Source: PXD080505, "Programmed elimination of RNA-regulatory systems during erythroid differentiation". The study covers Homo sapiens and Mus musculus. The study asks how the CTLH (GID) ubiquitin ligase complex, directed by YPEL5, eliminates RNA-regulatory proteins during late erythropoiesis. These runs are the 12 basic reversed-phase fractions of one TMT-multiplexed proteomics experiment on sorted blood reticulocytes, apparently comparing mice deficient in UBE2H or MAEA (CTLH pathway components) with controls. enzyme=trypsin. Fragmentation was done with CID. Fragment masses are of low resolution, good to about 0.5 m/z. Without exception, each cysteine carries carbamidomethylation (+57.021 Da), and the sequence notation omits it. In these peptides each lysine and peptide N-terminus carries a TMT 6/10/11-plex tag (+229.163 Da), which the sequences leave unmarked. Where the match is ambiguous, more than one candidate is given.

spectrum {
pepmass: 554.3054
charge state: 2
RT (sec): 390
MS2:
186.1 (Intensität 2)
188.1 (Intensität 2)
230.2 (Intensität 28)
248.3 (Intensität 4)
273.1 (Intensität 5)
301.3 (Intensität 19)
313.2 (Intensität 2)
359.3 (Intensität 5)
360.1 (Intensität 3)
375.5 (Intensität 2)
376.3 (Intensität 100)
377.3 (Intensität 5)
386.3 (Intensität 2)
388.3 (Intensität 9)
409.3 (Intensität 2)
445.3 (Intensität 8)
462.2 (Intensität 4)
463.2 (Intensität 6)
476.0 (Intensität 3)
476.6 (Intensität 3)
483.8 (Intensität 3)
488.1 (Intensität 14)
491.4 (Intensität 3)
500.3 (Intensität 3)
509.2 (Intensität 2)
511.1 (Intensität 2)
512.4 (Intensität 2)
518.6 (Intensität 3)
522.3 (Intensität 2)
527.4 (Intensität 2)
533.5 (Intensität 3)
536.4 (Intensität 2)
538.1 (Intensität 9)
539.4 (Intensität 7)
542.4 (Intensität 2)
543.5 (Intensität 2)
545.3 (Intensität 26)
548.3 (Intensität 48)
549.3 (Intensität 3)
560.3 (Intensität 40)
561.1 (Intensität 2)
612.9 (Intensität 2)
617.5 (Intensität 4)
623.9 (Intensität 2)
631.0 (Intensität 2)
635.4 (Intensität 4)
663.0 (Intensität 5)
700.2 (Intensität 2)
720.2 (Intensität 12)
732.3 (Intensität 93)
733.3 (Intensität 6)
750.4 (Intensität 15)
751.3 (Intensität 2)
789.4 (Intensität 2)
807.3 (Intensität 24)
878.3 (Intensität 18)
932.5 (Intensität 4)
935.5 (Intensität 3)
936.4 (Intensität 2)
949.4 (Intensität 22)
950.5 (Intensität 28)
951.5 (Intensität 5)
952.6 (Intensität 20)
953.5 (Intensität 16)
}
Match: ASGDGDK
Confidence: 99%
Also possible: none in contention
Calculated mass: 1106.5973 Da | Mass error: -1.0 ppm | Explained intensity: 60% | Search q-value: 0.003 | Observed mass: 1106.596 Da
Fragment ions: a1 273.1, b1 301.3, y1-17 359.3, y1 376.3, y1 iso1 377.3, b2 388.3, b3 445.3, y2 491.4, b4-18 542.4, p-18^2+ 545.3, y3 548.3, y3 iso1 549.3, b4 560.3, b4 iso1 561.1, y5 720.2, b6 732.3, b6 iso1 733.3, y6-18 789.4, y6 807.3